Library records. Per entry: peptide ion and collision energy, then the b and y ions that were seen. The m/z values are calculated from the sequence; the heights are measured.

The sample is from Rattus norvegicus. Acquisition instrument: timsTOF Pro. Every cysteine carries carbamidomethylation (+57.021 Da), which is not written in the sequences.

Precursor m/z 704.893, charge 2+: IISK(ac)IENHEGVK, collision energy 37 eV
(925.47) 1000 <y8>; (812.39) 815 <y7>; (314.21) 699 <b3>; (569.30) 582 <y5>; (683.35) 541 <y6>
(227.18) 500 <b2>; (597.40) 479 <b5>; (484.31) 459 <b4>; (1182.61) 390 <y10>; (432.25) 377 <y4>
(303.20) 370 <y3>; (1095.58) 370 <y9>; (1262.67) 363 <b11>; (1106.58) 308 <b9>; (977.54) 247 <b8>
(840.48) 199 <b7>; (726.44) 151 <b6>; (1163.61) 144 <b10>

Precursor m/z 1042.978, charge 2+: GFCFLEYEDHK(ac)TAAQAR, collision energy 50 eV
(617.34) 1000 <y6>; (445.25) 928 <y4>; (625.28) 916 <b5>; (1168.57) 868 <y10>; (516.29) 843 <y5>
(512.20) 783 <b4>; (754.32) 699 <b6>; (1331.63) 687 <y11>; (1039.53) 650 <y9>; (374.21) 614 <y3>
(1298.51) 590 <b10>; (1460.68) 542 <y12>; (787.44) 422 <y7>; (917.39) 410 <b7>; (924.50) 398 <y8>
(365.13) 337 <b3>

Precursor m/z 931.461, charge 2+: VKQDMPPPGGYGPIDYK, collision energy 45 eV
(855.42) 1000 <y7>; (602.30) 944 <b5>; (635.34) 907 <y5>; (796.40) 785 <b7>; (310.18) 570 <y2>
(699.35) 533 <b6>; (425.20) 505 <y3>; (1066.52) 346 <y10>; (1260.63) 196 <y12>

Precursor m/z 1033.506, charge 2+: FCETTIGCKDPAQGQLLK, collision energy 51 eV
(538.20) 1000 <b4>; (437.15) 988 <b3>; (639.24) 738 <b5>; (686.42) 655 <y6>; (1212.50) 655 <b10>
(501.34) 643 <y4>; (809.35) 595 <b7>; (969.54) 595 <y9>; (1314.68) 560 <y12>; (1257.66) 476 <y11>
(752.33) 464 <b6>; (1097.63) 417 <y10>; (854.51) 298 <y8>; (1528.82) 274 <y14>; (757.46) 250 <y7>
(969.38) 250 <b8>; (558.36) 119 <y5>

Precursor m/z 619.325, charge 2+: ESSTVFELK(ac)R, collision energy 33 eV
(734.42) 1000 <y5>; (587.35) 311 <y4>; (345.22) 278 <y2>; (833.49) 212 <y6>; (304.11) 195 <b3>
(1108.60) 154 <y9>; (934.54) 144 <y7>; (458.31) 138 <y3>; (405.16) 134 <b4>; (504.23) 121 <b5>
(1021.57) 117 <y8>; (217.08) 97 <b2>; (893.43) 82 <b8>

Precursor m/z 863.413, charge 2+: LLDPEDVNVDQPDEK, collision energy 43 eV
(276.16) 1000 <y2>; (342.20) 802 <b3>; (782.39) 693 <b7>; (1499.65) 664 <y13>; (731.32) 604 <y6>
(488.24) 594 <y4>; (995.50) 525 <b9>; (1158.53) 406 <y10>; (944.43) 396 <y8>; (1043.50) 366 <y9>
(683.32) 346 <b6>; (616.29) 287 <y5>; (1384.62) 287 <y12>; (830.39) 277 <y7>; (1450.67) 228 <b13>

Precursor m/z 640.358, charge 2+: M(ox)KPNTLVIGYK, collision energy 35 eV
(1004.58) 1000 <y9>; (800.43) 622 <b7>; (793.48) 613 <y7>; (913.52) 532 <b8>; (579.35) 504 <y5>
(692.43) 469 <y6>; (907.52) 441 <y8>; (367.20) 423 <y3>; (480.28) 414 <y4>; (970.54) 378 <b9>
(701.37) 81 <b6>

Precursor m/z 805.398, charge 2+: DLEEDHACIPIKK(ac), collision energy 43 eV
(317.22) 1000 <y2>; (527.36) 896 <y4>; (1252.64) 750 <y10>; (871.51) 562 <y7>; (640.44) 493 <y5>
(358.16) 486 <b3>; (970.36) 458 <b8>; (487.20) 424 <b4>; (1083.44) 410 <b9>; (1180.49) 382 <b10>
(1008.57) 375 <y8>; (1123.59) 368 <y9>; (739.29) 354 <b6>; (800.47) 354 <y6>; (810.33) 354 <b7>
(602.23) 333 <b5>; (1293.58) 333 <b11>; (430.30) 181 <y3>

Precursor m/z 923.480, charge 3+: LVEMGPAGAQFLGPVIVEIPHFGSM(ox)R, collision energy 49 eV
(847.39) 1000 <y7>; (342.20) 965 <b3>; (213.16) 796 <b2>; (972.01) 779 <y17^2>; (424.20) 761 <y7^2>
(1148.60) 761 <y22^2>; (530.26) 734 <b5>; (651.34) 708 <y11^2>; (960.47) 672 <y8>; (466.21) 646 <y4>
(1036.04) 620 <y19^2>; (1089.51) 620 <y9>; (777.91) 566 <y14^2>; (698.35) 531 <b7>; (907.98) 531 <y16^2>
(594.80) 451 <y10^2>; (826.41) 434 <b9>; (1214.62) 425 <b12>; (755.38) 416 <b8>; (1188.58) 381 <y10>
(627.32) 372 <b6>; (473.24) 354 <b4>; (750.34) 301 <y6>; (613.28) 195 <y5>; (1007.53) 186 <y18^2>
(954.47) 115 <b10>; (1271.65) 80 <b13>

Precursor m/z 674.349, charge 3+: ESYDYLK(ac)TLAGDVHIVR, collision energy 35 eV
(369.72) 1000 <y6^2>; (979.57) 990 <y9>; (682.41) 981 <y12^2>; (625.86) 971 <y11^2>; (490.29) 848 <y9^2>
(274.19) 829 <y2>; (866.48) 819 <y8>; (795.45) 743 <y7>; (312.20) 676 <y5^2>; (1080.62) 638 <y10>
(540.81) 590 <y10^2>; (738.43) 514 <y6>; (380.15) 495 <b3>; (433.75) 476 <y8^2>; (524.33) 467 <y4>
(763.94) 371 <y13^2>; (946.50) 295 <y16^2>; (771.32) 219 <b6>; (623.40) 86 <y5>

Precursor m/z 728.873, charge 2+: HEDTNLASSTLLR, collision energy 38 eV
(382.14) 1000 <b3>; (747.44) 577 <y7>; (483.18) 503 <b4>; (710.31) 409 <b6>; (597.23) 396 <b5>
(676.40) 383 <y6>; (1190.64) 383 <y11>; (1319.68) 349 <y12>; (1075.61) 329 <y10>; (267.11) 315 <b2>
(781.35) 315 <b7>; (955.41) 282 <b9>; (974.56) 269 <y9>; (860.52) 154 <y8>; (1056.46) 74 <b10>